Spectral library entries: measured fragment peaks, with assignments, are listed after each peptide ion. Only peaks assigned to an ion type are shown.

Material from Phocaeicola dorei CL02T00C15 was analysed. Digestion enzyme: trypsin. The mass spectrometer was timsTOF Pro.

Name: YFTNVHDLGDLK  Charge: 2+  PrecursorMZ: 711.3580
(260.200,21) "y2"
(283.146,62) "a2"
(311.138,33) "b2"
(432.245,19) "y4"
(452.222,7) "int TNVH"
(508.216,6) "b4-H2O"
(526.229,33) "b4"
(545.330,31) "y5"
(547.287,7) "y10-H2O++"
(547.782,9) "y10-NH3++"
(556.290,56) "y10++"
(608.273,12) "b5-NH3"
(625.301,14) "b5"
(629.828,20) "y11++"
(660.354,39) "y6"
(702.355,42) "prec-H2O++"
(702.844,51) "prec-NH3++"
(762.360,16) "b6"
(797.415,100) "y7"
(877.377,11) "b7"
(896.487,17) "y8"
(993.506,8) "y9-NH3"
(1010.519,14) "y9"
(1111.577,22) "y10"
(1162.512,19) "b10"
Estimated probability: 99%

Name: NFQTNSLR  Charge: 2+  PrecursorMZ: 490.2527
(234.125,12) "a2"
(245.091,4) "b2-NH3"
(262.117,5) "b2"
(276.133,3) "int FQ"
(288.201,3) "y2"
(315.163,3) "int NSL"
(351.184,3) "y6-NH3++"
(375.237,16) "y3"
(390.179,4) "b3"
(416.213,3) "int TNSL"
(424.716,7) "y7-NH3++"
(572.315,7) "y5-H2O"
(573.300,5) "y5-NH3"
(590.326,81) "y5"
(700.377,12) "y6-H2O"
(701.357,26) "y6-NH3"
(718.383,100) "y6"
(865.447,5) "y7"
(866.450,5) "y7 iso1"
Estimated probability: 99%

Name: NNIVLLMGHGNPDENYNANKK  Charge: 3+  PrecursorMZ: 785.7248
(229.094,18) "b2"
(314.183,5) "a3"
(325.148,7) "b3-NH3"
(342.178,72) "b3"
(424.219,15) "b4-NH3"
(441.246,41) "b4"
(460.284,6) "y4"
(490.742,7) "y8++"
(537.304,11) "b5-NH3"
(554.329,25) "b5"
(574.332,9) "y5"
(596.788,18) "y10++"
(621.817,4) "b12-H2O++"
(650.392,12) "b6-NH3"
(667.411,12) "b6"
(682.307,9) "y12++"
(688.339,5) "b13++"
(709.694,6) "y19+++"
(737.391,5) "y6"
(747.707,6) "y20+++"
(748.046,12) "y20+++ iso1"
(750.839,11) "y13++"
(779.350,28) "y14++"
(780.047,56) "prec-NH3+++"
(798.451,8) "b7"
(836.361,4) "y15-NH3++"
(844.874,36) "y15++"
(882.399,4) "b16-H2O++"
(901.419,46) "y16++"
(949.440,4) "y17-NH3++"
(957.961,75) "y17++"
(998.492,8) "y18-H2O++"
(998.990,17) "y18-NH3++"
(1007.493,100) "y18++"
(1064.039,34) "y19++"
Estimated probability: 99%

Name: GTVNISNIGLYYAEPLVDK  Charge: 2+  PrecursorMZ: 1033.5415
(262.140,20) "y2"
(457.276,31) "a5"
(468.247,34) "b5-NH3"
(485.274,88) "b5"
(554.298,17) "b6-H2O"
(571.342,100) "y5"
(572.303,27) "b6"
(669.325,19) "b7-NH3"
(682.354,20) "y12-NH3++"
(700.387,47) "y6"
(781.419,39) "b8-H2O"
(782.407,50) "b8-NH3"
(799.432,71) "b8"
(934.489,41) "y8"
(954.508,29) "y17++"
(969.530,17) "b10"
(1267.655,35) "y11"
Estimated probability: 99%

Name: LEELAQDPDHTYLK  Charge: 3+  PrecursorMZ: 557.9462
(215.139,38) "a2"
(241.081,8) "int EE-H2O"
(243.133,45) "b2"
(244.091,15) "int QD"
(259.090,17) "int EE"
(260.200,9) "y2"
(313.188,8) "int LAQ"
(314.172,16) "int ELA"
(315.129,33) "int AQD"
(354.167,14) "b3-H2O"
(372.177,61) "b3"
(406.226,7) "y3-NH3"
(423.259,22) "y3"
(428.219,16) "y7-H2O++"
(437.225,27) "y7++"
(442.228,11) "int ELAQ"
(443.209,9) "int EELA"
(451.195,10) "int PDHT"
(485.256,13) "b4"
(494.740,31) "y8++"
(524.310,26) "y4"
(549.764,20) "y9-H2O++"
(550.260,49) "y9-NH3++"
(556.299,8) "b5"
(585.773,12) "y10-NH3++"
(594.289,91) "y10++"
(614.255,11) "int PDHTY"
(650.834,51) "y11++"
(661.362,22) "y5"
(706.346,51) "y12-H2O++"
(706.849,56) "y12-NH3++"
(715.349,83) "y12++"
(758.375,7) "y6-H2O"
(770.867,23) "y13-H2O++"
(771.370,28) "y13-NH3++"
(776.392,13) "y6"
(779.874,53) "y13++"
(780.373,57) "y13++ iso1"
(855.435,8) "y7-H2O"
(873.444,100) "y7"
(988.469,59) "y8"
(1099.508,7) "y9-NH3"
(1116.530,15) "y9"
Estimated probability: 99%